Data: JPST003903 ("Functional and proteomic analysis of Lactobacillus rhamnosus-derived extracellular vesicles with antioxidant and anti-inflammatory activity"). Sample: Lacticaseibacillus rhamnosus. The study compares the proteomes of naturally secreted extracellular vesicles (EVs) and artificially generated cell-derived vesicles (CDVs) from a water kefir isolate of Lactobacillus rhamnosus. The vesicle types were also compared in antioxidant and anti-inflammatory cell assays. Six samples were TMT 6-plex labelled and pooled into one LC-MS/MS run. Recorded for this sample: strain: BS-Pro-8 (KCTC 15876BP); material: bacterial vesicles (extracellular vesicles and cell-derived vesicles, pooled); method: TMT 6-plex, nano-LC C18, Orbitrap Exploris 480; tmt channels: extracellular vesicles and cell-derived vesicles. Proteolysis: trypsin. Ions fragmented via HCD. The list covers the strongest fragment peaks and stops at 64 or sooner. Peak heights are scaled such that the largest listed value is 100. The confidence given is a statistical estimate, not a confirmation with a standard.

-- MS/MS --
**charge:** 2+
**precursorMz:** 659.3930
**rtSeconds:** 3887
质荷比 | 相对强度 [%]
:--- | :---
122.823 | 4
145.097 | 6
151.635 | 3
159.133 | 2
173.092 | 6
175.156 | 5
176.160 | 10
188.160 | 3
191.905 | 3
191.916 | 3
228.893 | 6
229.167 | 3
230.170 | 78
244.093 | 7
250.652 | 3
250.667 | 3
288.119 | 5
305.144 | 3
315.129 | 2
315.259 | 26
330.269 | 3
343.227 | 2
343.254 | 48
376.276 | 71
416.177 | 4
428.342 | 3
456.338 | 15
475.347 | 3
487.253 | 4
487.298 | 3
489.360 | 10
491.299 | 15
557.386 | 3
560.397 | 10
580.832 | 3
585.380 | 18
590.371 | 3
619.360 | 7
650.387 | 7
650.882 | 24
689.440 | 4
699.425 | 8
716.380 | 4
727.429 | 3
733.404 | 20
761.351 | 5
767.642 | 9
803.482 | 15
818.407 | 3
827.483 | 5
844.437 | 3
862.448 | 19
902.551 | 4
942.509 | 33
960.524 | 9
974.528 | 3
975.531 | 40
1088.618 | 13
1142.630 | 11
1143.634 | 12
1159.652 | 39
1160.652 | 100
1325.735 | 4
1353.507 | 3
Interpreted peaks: 230.170 is intact tag | 376.276 is y1+ | 343.254 is b1+ | 975.531 is y6+ | 942.509 is b6+ | 315.259 is a1+ | 650.882 is precursor-NH3++ | 733.404 is y4+ | 862.448 is y5+ | 585.380 is b3+ | 456.338 is b2+ | 491.299 is y2+ | 699.425 is b4+ | 650.387 is precursor-H2O++ | 619.360 is y3+ | 244.093 is internal-EN | 827.483 is b5+ | 716.380 is y4-NH3+ | 557.386 is a3+ | 844.437 is y5-H2O+ | 428.342 is a2+
Peptide call: [+229.1629]-ILENQDK[+229.1629] [99%]
Elemental formula: C52[13C]8H102N12[15N]2O18
Calculated monoisotopic mass: 1316.7706 Da
Cleavages seen: 6 of 6
Observed mass: 1316.771 Da
Order taken from the database: none